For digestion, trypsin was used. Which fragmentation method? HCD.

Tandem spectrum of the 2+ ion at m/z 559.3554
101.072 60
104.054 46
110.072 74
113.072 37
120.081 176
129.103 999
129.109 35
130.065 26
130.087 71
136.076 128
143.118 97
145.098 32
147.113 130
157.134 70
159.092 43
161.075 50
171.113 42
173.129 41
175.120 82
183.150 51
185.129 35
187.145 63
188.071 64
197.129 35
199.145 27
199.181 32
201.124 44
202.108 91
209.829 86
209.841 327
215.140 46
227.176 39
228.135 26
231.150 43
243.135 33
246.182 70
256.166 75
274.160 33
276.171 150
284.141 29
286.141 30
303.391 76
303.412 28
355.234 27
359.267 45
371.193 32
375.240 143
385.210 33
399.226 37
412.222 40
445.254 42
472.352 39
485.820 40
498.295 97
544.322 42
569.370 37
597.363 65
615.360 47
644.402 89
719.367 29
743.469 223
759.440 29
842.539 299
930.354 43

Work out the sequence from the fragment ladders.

The precursor sits at m/z 559.3554 with charge 2+, so the neutral mass is 1116.696 Da.

y ladder as read from the C-terminus, with water plus a proton (19.018) as the base:
y1 147.113: +128.095 = K
y2 246.182: +99.069 = V
y3 359.267: +113.085 = L/I
y4 472.352: +113.085 = L/I
y6 644.402: +172.050 = tentatively D + G, order unknown
y7 743.469: +99.067 = V
y8 842.539: +99.070 = V
MH+ minus the last y ion: 275.16 = tentatively F + K, order unknown

b ions, from the N-terminus, starting at a proton (1.007):
b2 276.171: +275.164 = tentatively F + K, order unknown
b3 375.240: +99.069 = V
b ion 759.440: +384.200 = a stretch of undetermined residues
Step from the final b ion to the whole peptide (MH+ - H2O): 340.25 = a stretch of undetermined residues

That gives {275.164}VV{172.050}LLVK; these steps do not settle the rest. Mass does not tell L from I, so L stands for either.

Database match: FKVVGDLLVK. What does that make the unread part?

275.164 Da is FK, whose residues add up to 275.163.
172.050 Da is GD, whose residues add up to 172.048.
Peptide mass: 1116.691 Da (calculated).

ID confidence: 99%
Assignments: y1-H2O at 129.10, y8 at 842.54, y7 at 743.47, imm. F at 120.08, b2 at 276.17, b3 at 375.24, y1 at 147.11, y6 at 644.40, VVG internal at 256.17, y1-NH3 at 130.09, y2 at 246.18, y3 at 359.27, y9(2+) at 485.82, y4 at 472.35, GDLL internal at 399.23, y5-H2O at 569.37, VGDL internal at 385.21, VVGD internal at 371.19, GDL internal at 286.14, b7 at 759.44